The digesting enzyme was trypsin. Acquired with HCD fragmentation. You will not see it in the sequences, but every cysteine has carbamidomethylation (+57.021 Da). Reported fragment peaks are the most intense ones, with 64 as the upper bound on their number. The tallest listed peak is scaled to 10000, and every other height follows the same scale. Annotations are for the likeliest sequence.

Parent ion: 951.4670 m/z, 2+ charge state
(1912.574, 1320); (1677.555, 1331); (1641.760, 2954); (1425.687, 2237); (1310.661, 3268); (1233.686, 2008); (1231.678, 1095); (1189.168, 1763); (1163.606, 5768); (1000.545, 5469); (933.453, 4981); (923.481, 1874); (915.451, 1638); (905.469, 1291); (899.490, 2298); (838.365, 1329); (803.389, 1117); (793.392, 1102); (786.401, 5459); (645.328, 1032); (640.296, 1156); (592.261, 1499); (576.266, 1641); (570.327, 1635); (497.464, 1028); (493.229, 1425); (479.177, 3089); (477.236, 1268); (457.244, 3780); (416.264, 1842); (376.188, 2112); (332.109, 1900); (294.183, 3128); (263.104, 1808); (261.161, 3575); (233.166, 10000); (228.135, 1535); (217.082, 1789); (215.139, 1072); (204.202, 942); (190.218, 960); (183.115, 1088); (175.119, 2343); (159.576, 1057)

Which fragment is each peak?
215.139 (internal TI), 217.082 (internal DT), 233.166 (a2), 261.161 (b2), 263.104 (internal FD), 294.183 (y2), 332.109 (internal DTD), 376.188 (b3), 457.244 (y3), 477.236 (b4), 479.177 (internal FDTD), 493.229 (internal SEIY), 570.327 (y4), 592.261 (b5), 786.401 (y6), 899.490 (y7), 1000.545 (y8), 1163.606 (y9), 1310.661 (y10), 1425.687 (y11), 1641.760 (y13)

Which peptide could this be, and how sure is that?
{"LFDTDFYTISEIYFK": "secure, 99%"}

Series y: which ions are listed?
y2, y3, y4, y6, y7, y8, y9, y10, y11 and y13.

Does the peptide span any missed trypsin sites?
The peptide contains none.

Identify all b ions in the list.
b2, b3, b4 and b5.